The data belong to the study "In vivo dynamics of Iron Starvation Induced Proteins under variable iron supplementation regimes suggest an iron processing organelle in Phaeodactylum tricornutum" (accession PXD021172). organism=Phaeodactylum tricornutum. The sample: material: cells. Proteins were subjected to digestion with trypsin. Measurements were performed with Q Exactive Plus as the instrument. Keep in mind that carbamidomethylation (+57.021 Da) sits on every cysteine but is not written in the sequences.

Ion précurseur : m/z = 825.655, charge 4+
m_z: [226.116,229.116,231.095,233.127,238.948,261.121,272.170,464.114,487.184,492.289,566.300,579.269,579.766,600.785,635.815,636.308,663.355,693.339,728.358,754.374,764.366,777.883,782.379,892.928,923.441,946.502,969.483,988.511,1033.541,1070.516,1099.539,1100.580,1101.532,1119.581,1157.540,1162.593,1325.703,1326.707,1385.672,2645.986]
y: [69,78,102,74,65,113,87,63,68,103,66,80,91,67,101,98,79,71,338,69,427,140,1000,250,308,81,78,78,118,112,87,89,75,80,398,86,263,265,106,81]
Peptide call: GLWDDDAKVVESSLTEVANLSFGHSQAGPNR (90%)
Modifications: none | Formula: C142H219N41O50 | Theoretical neutral mass: 3298.5854 Da | Species: Phaeodactylum tricornutum | Observed mass: 3298.591 Da
Labelled peaks:
226.116 → internal AGP
579.269 → y_11^2
579.766 → y_11^2+i
635.815 → y_12^2
728.358 → y_14^2
777.883 → y_15^2
892.928 → y_17^2
923.441 → y_9
1070.516 → y_10
1099.539 → b_10
1157.540 → y_11